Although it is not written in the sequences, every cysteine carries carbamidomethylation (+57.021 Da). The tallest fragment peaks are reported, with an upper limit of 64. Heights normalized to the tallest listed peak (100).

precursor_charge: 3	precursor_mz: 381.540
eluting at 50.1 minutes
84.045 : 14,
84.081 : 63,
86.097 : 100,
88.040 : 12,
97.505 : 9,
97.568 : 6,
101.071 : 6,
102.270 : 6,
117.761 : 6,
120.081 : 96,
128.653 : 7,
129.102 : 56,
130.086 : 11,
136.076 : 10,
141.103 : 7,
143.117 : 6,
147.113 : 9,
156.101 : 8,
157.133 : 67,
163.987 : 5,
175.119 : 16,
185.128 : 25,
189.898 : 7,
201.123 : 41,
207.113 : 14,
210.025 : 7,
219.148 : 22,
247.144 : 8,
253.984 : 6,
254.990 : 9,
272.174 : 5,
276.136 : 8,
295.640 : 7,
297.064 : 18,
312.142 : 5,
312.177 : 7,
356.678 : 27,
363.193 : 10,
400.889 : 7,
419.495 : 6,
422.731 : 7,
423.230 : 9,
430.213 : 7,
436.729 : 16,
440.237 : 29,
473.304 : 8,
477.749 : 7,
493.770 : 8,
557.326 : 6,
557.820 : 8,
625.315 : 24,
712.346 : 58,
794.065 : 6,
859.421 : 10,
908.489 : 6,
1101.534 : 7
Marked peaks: y1+ at 175.119, y2+ at 312.177, y4+ at 440.237, y6+ at 625.315, y7+ at 712.346, y7++ at 356.678, y8+ at 859.421, y8++ at 430.213, b2+ at 185.128, y5-NH3++ at 276.136, a2+ at 157.133, internal-VF-CO at 219.148, internal-VF at 247.144, imm. Q-NH3 at 84.045, imm. L/I at 86.097, imm. Q at 101.071, imm. F at 120.081
Proposed sequence: ALVFSGQGAHR [confident]
Mods: none | Bonds covered: 7 of 10 | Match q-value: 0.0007 | Order not shown by the fragments: A1-L2, G6-Q7, G8-A9

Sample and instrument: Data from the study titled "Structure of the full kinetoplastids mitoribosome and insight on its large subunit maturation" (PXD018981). Organisms in this study: Leishmania tarentolae and Trypanosoma cruzi cruzi. Cleavage enzyme: trypsin. MS used: Q Exactive.